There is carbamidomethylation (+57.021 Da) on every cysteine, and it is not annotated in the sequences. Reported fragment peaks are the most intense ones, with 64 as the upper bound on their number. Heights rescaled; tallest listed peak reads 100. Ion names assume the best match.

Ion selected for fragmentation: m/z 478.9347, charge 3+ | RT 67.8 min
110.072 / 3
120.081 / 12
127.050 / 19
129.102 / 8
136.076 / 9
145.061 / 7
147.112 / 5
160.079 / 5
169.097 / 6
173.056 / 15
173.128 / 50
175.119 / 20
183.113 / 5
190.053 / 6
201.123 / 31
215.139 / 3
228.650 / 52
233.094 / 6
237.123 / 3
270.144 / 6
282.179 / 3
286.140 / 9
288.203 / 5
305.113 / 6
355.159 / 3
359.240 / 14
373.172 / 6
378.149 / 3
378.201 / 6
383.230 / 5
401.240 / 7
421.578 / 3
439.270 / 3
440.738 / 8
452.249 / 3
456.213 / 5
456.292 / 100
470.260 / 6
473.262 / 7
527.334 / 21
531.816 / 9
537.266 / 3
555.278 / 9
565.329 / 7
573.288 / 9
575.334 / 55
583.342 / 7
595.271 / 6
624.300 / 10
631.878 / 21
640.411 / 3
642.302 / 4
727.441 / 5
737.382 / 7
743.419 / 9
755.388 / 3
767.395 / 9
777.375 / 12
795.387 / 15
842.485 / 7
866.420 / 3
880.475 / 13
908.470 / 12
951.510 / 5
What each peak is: -
Candidate: unknown
Observed mass: 1433.782 Da

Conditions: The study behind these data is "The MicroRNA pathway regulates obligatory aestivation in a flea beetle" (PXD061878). Taxonomy: Psylliodes chrysocephalus. Sample conditions: material: whole body, adult females (pool of 4). The proteins underwent trypsin digestion. Spectra were recorded on Q Exactive using HCD fragmentation.